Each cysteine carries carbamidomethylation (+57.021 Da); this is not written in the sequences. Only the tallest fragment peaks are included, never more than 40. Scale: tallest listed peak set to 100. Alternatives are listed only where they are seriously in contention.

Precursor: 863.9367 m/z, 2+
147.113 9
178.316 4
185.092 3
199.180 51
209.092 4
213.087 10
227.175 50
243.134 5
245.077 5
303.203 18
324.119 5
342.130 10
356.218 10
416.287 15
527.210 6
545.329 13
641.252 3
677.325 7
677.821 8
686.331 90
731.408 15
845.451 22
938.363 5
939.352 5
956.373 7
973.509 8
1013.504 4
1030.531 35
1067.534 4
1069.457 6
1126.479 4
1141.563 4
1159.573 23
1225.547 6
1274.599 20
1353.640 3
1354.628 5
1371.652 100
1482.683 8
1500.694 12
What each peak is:
| m/z | ion |
|---|---|
| 147.113 | y1 |
| 303.203 | y3 |
| 416.287 | y4 |
| 545.329 | y5 |
| 731.408 | y6 |
| 845.451 | y7 |
| 973.509 | y8 |
| 1030.531 | y9 |
| 1159.573 | y10 |
| 1274.599 | y11 |
| 1371.652 | y12 |
| 686.331 | y12 2+ |
| 1500.694 | y13 |
| 227.175 | b2 |
| 356.218 | b3 |
| 1013.504 | y9-NH3 |
| 1141.563 | y10-H2O |
| 1353.640 | y12-H2O |
| 1354.628 | y12-NH3 |
| 677.325 | y12-H2O 2+ |
| 677.821 | y12-NH3 2+ |
| 1482.683 | y13-H2O |
| 199.180 | a2 |
| 185.092 | internal PD-CO |
| 213.087 | internal PD |
| 243.134 | internal LE |
| 245.077 | internal DE |
| 324.119 | internal EPD-H2O |
| 342.130 | internal EPD |
| 527.210 | internal PDEGQ |
| 641.252 | internal PDEGQN |
Best hit: LLEPDEGQNWELGVK
Assignment confidence: high, 99%
Next best: none
Mods: none | Formula: C77H119N19O26 | Explained intensity: 93% | Cleavages seen: 12 of 14

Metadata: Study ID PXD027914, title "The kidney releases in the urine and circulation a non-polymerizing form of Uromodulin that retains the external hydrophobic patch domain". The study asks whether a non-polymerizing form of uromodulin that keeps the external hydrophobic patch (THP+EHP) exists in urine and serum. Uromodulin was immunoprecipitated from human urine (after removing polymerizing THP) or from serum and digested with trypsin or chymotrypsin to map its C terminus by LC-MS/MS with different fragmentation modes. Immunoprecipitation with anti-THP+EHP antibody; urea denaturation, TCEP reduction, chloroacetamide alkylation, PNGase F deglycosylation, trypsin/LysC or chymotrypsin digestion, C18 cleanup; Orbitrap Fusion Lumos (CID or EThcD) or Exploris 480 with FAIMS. Conditions of this sample: organism: Homo sapiens; method: Orbitrap Fusion Lumos, trypsin digest, EThcD. The proteins had been digested by trypsin. MS/MS fragmentation: HCD.